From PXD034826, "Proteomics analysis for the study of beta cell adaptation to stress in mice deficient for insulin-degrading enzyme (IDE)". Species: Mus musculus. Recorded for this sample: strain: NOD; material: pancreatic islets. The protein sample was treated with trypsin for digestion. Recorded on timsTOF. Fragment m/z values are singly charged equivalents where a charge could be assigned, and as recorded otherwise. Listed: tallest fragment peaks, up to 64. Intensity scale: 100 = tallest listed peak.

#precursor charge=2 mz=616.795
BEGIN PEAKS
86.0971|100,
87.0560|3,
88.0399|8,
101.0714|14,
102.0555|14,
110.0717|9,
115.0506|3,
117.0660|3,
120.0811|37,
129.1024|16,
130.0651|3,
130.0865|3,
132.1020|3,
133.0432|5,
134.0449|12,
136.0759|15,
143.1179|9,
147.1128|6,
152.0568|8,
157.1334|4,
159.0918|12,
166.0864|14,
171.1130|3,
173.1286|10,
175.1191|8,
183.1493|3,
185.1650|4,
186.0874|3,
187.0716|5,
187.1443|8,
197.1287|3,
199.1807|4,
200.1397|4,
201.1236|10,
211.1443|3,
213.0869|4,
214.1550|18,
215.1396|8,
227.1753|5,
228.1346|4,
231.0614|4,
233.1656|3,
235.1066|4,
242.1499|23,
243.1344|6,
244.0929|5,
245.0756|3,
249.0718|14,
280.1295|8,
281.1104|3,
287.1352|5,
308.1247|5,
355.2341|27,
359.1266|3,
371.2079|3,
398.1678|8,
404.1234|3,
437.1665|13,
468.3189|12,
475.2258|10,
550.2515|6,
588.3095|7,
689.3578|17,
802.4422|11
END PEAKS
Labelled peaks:
| m/z | ion |
|---|---|
| 134.0449 | y1 |
| 249.0718 | y2 |
| 242.1499 | b2 |
| 355.2341 | b3 |
| 468.3189 | b4 |
| 231.0614 | y2-H2O |
| 101.0714 | a1 |
| 214.1550 | a2 |
| 244.0929 | GGE internal |
| 404.1234 | C[Carbamidomethyl]GGE internal |
| 86.0971 | imm. L/I |
| 88.0399 | imm. D |
| 102.0555 | imm. E |
| 133.0432 | imm. C(cam) |
Best candidate: [Carbamidomethyl]-ALLLLC[Carbamidomethyl]GGEDD
Match confidence: medium
Precursor neutral mass: 1231.575 Da